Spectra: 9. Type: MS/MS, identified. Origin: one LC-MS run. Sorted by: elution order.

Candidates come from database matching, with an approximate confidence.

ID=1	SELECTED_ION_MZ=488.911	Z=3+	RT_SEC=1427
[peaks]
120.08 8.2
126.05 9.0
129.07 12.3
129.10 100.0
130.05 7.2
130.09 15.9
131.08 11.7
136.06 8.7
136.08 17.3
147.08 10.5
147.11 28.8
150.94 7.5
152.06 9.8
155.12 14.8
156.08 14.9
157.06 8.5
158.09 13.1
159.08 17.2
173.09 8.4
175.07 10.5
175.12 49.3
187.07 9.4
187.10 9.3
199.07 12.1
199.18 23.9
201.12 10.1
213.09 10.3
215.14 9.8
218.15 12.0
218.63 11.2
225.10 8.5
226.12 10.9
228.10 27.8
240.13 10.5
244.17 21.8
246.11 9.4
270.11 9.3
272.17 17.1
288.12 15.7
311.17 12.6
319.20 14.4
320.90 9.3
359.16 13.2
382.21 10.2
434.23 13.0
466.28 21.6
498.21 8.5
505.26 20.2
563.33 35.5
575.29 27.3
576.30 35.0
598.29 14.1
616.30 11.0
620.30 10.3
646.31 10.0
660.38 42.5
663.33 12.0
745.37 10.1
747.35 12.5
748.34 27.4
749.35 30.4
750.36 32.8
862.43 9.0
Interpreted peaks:
| m/z | ion |
|---|---|
| 129.10 | y_1-H2O |
| 576.30 | y_6 |
| 750.36 | y_8 |
| 147.11 | y_1 |
| 228.10 | internal SSA-H2O |
| 505.26 | y_5 |
| 130.09 | y_1-NH3 |
| 288.12 | internal ASE |
| 319.20 | y_3 |
| 598.29 | b_6-H2O |
| 359.16 | internal ASEA |
| 434.23 | y_4 |
| 311.17 | b_3-H2O |
| 218.15 | y_2 |
| 663.33 | y_7 |
| 616.30 | b_6 |
| 240.13 | b_2-H2O |
| 201.12 | y_2-NH3 |
| 246.11 | internal SSA |
| 270.11 | internal ASE-H2O |
Match: EKASEAVSSAADTAK
Confidence: 99%

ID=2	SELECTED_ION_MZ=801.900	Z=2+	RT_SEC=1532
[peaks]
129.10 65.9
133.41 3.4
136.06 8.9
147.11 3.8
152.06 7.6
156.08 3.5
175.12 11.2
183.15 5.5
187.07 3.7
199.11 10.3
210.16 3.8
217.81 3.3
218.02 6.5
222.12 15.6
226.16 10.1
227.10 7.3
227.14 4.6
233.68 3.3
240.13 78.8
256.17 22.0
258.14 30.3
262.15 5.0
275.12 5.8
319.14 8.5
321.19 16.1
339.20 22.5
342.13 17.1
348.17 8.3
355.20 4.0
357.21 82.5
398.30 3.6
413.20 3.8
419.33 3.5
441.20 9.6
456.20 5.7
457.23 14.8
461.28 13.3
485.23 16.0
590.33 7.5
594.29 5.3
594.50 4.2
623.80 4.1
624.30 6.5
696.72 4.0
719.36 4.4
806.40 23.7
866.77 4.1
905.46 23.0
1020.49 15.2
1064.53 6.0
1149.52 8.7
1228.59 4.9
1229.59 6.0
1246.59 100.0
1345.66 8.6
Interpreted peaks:
| m/z | ion |
|---|---|
| 1246.59 | y_11 |
| 357.21 | b_3 |
| 240.13 | b_2-H2O |
| 258.14 | b_2 |
| 806.40 | y_7 |
| 905.46 | y_8 |
| 339.20 | b_3-H2O |
| 342.13 | internal PED |
| 1020.49 | y_9 |
| 461.28 | y_4 |
| 175.12 | y_1 |
| 199.11 | internal PE-CO |
| 441.20 | internal VPED |
| 1149.52 | y_10 |
| 1345.66 | y_12 |
| 590.33 | y_5 |
| 227.10 | internal PE |
| 1229.59 | y_11-H2O isotope |
| 262.15 | y_2 |
| 1228.59 | y_11-H2O |
| 719.36 | y_6 |
| 623.80 | y_11 2+ |
Match: EKVPEDVSEEAKSR
Confidence: 99%

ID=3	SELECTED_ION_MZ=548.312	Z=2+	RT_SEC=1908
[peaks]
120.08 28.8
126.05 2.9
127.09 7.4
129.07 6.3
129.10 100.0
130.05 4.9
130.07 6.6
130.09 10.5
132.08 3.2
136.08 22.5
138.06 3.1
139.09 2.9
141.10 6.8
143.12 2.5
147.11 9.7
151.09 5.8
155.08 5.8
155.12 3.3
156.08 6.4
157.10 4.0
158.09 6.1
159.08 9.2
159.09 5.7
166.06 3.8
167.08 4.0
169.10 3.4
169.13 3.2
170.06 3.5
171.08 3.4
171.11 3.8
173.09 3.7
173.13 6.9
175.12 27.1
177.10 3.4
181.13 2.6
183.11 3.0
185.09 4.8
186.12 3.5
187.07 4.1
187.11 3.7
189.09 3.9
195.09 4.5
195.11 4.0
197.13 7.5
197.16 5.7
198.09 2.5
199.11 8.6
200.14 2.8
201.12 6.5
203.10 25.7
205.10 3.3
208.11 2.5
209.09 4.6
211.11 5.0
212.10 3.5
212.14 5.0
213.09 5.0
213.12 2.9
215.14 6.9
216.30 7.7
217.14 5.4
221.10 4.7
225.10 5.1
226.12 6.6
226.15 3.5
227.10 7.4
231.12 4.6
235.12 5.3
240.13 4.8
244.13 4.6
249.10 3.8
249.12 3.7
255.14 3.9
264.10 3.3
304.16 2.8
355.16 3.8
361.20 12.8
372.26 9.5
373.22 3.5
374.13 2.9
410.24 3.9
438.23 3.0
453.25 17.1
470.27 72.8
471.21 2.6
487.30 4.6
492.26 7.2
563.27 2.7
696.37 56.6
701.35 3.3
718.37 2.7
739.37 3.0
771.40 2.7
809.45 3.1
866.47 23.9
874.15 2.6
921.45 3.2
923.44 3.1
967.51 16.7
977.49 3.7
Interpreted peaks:
| m/z | ion |
|---|---|
| 470.27 | y_4 |
| 696.37 | y_6 |
| 175.12 | y_1 |
| 866.47 | y_8 |
| 453.25 | y_4-NH3 |
| 967.51 | y_9 |
| 158.09 | y_1-NH3 |
| 212.14 | b_2-H2O |
| 373.22 | y_3 |
| 809.45 | y_7 |
| 213.12 | b_2-NH3 |
Match: KTGLPEPPTR
Confidence: 99%

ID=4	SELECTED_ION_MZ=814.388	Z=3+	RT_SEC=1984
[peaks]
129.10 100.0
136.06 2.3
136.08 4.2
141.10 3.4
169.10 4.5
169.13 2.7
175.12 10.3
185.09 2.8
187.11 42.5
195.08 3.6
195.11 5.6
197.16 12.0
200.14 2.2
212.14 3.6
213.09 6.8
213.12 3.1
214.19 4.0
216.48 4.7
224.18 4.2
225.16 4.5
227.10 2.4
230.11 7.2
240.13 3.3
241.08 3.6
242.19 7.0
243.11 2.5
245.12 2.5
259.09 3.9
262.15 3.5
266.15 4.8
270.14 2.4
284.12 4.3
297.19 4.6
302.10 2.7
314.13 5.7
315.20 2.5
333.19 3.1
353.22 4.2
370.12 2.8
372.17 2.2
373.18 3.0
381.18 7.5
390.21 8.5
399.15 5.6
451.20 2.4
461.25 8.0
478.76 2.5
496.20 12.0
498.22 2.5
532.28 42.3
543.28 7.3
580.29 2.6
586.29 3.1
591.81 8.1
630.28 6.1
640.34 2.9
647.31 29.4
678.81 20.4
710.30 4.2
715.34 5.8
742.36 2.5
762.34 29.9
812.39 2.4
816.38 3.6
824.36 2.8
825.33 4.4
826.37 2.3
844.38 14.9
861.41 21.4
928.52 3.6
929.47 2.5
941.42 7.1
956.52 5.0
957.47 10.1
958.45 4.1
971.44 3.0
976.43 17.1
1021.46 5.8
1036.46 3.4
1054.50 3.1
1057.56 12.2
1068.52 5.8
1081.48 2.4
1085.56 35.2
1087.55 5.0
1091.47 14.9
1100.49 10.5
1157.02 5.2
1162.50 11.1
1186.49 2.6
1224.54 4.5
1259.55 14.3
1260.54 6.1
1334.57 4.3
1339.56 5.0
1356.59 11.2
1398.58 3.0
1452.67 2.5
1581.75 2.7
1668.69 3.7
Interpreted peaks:
| m/z | ion |
|---|---|
| 532.28 | y_6 |
| 1085.56 | b_10 |
| 762.34 | y_8 |
| 647.31 | y_7 |
| 861.41 | y_9 |
| 678.81 | y_14 2+ |
| 976.43 | y_10 |
| 844.38 | y_9-NH3 |
| 1259.55 | y_13 |
| 1057.56 | a_10 |
| 496.20 | internal PPADD |
| 1162.50 | y_12 |
| 1100.49 | y_22 2+ |
| 175.12 | y_1 |
| 390.21 | y_4 |
| 591.81 | b_11 2+ |
| 461.25 | y_5 |
| 381.18 | internal PPAD |
| 543.28 | b_10 2+ |
| 242.19 | b_2 |
| 630.28 | y_13 2+ |
| 1068.52 | b_10-NH3 |
| 195.11 | internal PP |
| 399.15 | internal PADD |
| 1157.02 | y_23 2+ |
| 1339.56 | y_14-NH3 |
| 956.52 | b_9 |
| 169.10 | internal PA |
| 225.16 | b_2-NH3 |
| 284.12 | internal PAD |
| 353.22 | b_3-H2O |
| 224.18 | b_2-H2O |
| 214.19 | a_2 |
| 259.09 | internal EE |
| 241.08 | internal EE-H2O |
| 928.52 | a_9 |
| 262.15 | y_2 |
| 141.10 | internal PA-CO |
| 333.19 | y_3 |
| 971.44 | y_20 2+ |
| 373.18 | y_4-NH3 |
| 640.34 | b_12 2+ |
| 302.10 | internal ADD |
| 245.12 | y_2-NH3 |
| 498.22 | internal PADDV |
| 478.76 | b_9 2+ |
| 227.10 | internal EP |
Match: KIEEATRGAEPPADDVDDAAGASR
Confidence: 99%

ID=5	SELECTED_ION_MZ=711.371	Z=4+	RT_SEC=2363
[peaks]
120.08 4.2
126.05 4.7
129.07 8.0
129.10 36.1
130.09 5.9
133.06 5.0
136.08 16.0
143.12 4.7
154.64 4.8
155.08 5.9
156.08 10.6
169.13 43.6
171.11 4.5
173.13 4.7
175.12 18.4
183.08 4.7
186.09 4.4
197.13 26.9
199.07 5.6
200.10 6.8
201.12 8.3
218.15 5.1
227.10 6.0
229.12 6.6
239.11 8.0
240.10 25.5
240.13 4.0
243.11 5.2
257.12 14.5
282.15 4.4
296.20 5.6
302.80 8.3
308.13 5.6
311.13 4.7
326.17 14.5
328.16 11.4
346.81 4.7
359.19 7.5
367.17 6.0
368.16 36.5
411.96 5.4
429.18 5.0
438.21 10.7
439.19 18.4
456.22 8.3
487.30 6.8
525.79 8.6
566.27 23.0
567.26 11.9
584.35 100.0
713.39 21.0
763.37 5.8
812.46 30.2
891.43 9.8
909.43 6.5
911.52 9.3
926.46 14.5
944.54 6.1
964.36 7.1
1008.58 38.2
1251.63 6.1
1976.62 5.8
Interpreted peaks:
| m/z | ion |
|---|---|
| 584.35 | y_5 |
| 169.13 | internal PV-CO |
| 1008.58 | y_9 |
| 368.16 | b_3-NH3 |
| 812.46 | y_7 |
| 197.13 | internal PV |
| 240.10 | b_2-NH3 |
| 566.27 | b_5-H2O |
| 713.39 | y_6 |
| 175.12 | y_1 |
| 439.19 | b_4-NH3 |
| 257.12 | b_2 |
| 326.17 | internal PVE |
| 567.26 | b_5-NH3 |
| 328.16 | internal QQA |
| 438.21 | b_4-H2O |
| 891.43 | b_8-H2O |
| 911.52 | y_8 |
| 201.12 | internal TV |
| 456.22 | b_4 |
| 239.11 | b_2-H2O |
| 359.19 | internal EKT |
| 487.30 | y_4 |
| 200.10 | internal QA |
| 229.12 | internal VE |
| 909.43 | b_8 |
| 367.17 | b_3-H2O |
| 227.10 | internal EP |
| 763.37 | b_7-NH3 |
| 296.20 | internal PVV |
| 243.11 | internal QN |
| 282.15 | internal PPS |
Match: QQQAQPVEPEKTVQNEPVVEPPSKR
Confidence: 90%

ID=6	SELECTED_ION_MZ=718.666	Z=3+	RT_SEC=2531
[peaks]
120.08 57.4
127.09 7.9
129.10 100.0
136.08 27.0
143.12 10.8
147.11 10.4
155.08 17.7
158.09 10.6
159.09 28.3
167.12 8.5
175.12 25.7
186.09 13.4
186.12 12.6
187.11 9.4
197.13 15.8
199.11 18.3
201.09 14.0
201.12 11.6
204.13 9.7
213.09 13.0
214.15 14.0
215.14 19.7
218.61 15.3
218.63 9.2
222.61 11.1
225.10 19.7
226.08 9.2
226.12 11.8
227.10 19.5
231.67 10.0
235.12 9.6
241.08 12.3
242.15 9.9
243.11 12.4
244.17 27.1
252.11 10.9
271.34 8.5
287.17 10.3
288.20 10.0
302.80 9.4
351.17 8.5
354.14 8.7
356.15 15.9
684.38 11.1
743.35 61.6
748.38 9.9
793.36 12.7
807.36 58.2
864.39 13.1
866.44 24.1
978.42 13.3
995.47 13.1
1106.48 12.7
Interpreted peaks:
| m/z | ion |
|---|---|
| 129.10 | y_1-H2O |
| 743.35 | y_7-CH4SO |
| 807.36 | y_7 |
| 120.08 | imm(F) |
| 978.42 | b_8 |
| 864.39 | b_7 |
| 793.36 | b_6 |
| 1106.48 | b_9 |
| 186.12 | y_2-H2O |
| 147.11 | y_1 |
| 287.17 | y_3-CH4SO |
| 204.13 | y_2 |
| 187.11 | y_2-NH3 |
| 351.17 | y_3 |
Match: KMFEEQANQQIPEETM[+15.9949]GK
Confidence: 90%

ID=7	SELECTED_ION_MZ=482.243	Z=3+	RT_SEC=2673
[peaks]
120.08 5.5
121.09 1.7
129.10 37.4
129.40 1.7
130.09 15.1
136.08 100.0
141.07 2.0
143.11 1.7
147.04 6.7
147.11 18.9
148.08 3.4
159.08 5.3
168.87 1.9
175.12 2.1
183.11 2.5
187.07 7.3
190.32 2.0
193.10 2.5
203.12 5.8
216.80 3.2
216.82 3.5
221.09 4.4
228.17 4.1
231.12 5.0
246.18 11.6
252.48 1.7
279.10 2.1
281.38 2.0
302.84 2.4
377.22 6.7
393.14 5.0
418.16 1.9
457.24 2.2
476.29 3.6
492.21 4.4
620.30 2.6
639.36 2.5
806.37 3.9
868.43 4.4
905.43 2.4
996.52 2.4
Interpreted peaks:
| m/z | ion |
|---|---|
| 136.08 | imm(Y) |
| 129.10 | y_1-H2O |
| 147.11 | y_1 |
| 130.09 | y_1-NH3 |
| 246.18 | y_2 |
| 187.07 | internal GE |
| 377.22 | y_3 |
| 203.12 | internal VM-CO |
| 159.08 | internal GE-CO |
| 231.12 | internal VM |
| 393.14 | internal NDY |
| 221.09 | b_2 |
| 492.21 | internal NDYV |
| 868.43 | y_7 |
| 228.17 | y_2-H2O |
| 806.37 | b_7 |
| 476.29 | y_4 |
| 193.10 | a_2 |
| 639.36 | y_5 |
| 996.52 | y_8 |
| 457.24 | internal VKND |
| 279.10 | internal DY |
Match: YGEVKNDYVMVK
Confidence: 99%

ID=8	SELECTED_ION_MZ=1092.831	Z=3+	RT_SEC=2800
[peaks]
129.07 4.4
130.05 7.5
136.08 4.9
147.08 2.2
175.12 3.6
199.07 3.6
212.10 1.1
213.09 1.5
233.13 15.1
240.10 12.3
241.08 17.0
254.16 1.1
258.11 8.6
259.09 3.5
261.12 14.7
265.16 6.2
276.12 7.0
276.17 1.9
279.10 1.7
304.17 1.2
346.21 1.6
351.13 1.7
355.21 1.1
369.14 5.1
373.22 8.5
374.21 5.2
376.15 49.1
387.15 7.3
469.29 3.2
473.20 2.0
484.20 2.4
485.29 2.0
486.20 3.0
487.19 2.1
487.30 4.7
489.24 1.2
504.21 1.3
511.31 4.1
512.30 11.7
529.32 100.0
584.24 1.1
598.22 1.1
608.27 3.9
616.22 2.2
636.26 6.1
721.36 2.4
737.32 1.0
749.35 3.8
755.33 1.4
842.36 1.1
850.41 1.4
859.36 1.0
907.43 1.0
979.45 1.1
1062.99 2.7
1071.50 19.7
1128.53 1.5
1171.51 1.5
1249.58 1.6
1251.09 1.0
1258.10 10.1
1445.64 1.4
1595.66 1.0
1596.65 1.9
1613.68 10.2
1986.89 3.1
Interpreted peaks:
| m/z | ion |
|---|---|
| 529.32 | y_4 |
| 376.15 | internal PYD |
| 1071.50 | y_23 2+ |
| 241.08 | b_2-H2O |
| 233.13 | internal PY-CO |
| 261.12 | internal PY |
| 240.10 | internal EQ-H2O |
| 512.30 | y_4-NH3 |
| 1258.10 | y_26 2+ |
| 258.11 | internal EQ |
| 130.05 | b_1 |
| 387.15 | b_3 |
| 265.16 | y_4 2+ |
| 636.26 | internal PYDPY |
| 374.21 | internal PYI |
| 369.14 | b_3-H2O |
| 136.08 | imm(Y) |
| 129.07 | internal AG |
| 511.31 | y_4-H2O |
| 749.35 | internal PYDPYI |
| 175.12 | y_1 |
| 259.09 | b_2 |
| 1062.99 | y_23-NH3 2+ |
| 484.20 | b_4 |
| 473.20 | internal PYDP |
| 276.17 | y_2 |
| 279.10 | internal YD |
| 1249.58 | y_26-NH3 2+ |
| 213.09 | internal DP |
| 850.41 | y_18 2+ |
| 504.21 | internal QPYD |
| 489.24 | internal DPYI |
| 979.45 | y_21 2+ |
| 355.21 | internal PRT |
| 254.16 | internal PR |
| 907.43 | y_19 2+ |
Match: [+42.0106]-SEQPYDPYIPSGSNGPSASAGSAAQNGDPRTR
Confidence: 90%

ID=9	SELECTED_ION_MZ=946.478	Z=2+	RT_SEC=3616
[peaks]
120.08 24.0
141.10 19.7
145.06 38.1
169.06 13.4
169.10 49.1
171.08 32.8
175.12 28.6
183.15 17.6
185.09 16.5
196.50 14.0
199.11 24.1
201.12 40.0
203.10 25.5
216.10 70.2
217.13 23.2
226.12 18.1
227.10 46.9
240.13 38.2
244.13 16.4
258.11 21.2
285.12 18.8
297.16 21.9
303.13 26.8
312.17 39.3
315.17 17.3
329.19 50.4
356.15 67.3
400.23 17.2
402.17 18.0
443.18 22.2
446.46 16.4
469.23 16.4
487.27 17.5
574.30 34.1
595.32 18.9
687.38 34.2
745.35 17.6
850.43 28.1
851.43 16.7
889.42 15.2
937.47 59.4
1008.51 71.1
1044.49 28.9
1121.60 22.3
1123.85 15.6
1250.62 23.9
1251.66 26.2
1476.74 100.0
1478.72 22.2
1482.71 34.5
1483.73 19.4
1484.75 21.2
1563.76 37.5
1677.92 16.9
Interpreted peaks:
| m/z | ion |
|---|---|
| 1476.74 | y_14 |
| 1008.51 | y_10 |
| 216.10 | b_3 |
| 356.15 | internal PEE |
| 937.47 | y_9 |
| 329.19 | y_3 |
| 169.10 | internal AP |
| 227.10 | internal PE |
| 201.12 | internal LS |
| 312.17 | y_3-NH3 |
| 145.06 | b_2 |
| 1563.76 | b_16 |
| 687.38 | y_7 |
| 574.30 | y_6 |
| 175.12 | y_1 |
| 850.43 | y_8 |
| 199.11 | internal PE-CO |
| 1250.62 | y_12 |
| 1121.60 | y_11 |
| 141.10 | internal AP-CO |
| 226.12 | internal APG |
| 487.27 | y_5 |
| 400.23 | y_4 |
| 185.09 | internal SP |
| 469.23 | internal PEEI |
Match: SGALSPEEIASYLSSAPGR
Confidence: 99%

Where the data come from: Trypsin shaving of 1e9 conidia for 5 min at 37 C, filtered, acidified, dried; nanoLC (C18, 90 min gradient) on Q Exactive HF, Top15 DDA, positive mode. Recorded for this sample: material: conidial surface peptides (trypsin shaving); medium: potato dextrose agar. Protein cleavage by trypsin. Instrument | Q Exactive HF.